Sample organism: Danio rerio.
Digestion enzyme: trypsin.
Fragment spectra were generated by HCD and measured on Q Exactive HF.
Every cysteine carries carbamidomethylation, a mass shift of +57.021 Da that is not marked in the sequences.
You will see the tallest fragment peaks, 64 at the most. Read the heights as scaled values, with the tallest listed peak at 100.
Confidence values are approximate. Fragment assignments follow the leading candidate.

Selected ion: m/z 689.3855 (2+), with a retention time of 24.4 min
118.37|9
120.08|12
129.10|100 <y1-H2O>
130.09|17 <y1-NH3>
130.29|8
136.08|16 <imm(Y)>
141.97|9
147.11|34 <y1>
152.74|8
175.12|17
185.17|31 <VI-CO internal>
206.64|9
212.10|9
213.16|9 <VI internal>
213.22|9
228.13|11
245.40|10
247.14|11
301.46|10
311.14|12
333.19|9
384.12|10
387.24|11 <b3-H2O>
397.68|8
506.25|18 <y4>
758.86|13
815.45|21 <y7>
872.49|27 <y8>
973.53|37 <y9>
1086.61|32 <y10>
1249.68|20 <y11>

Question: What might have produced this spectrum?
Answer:
- KYLTGPVITEEK, probability 99%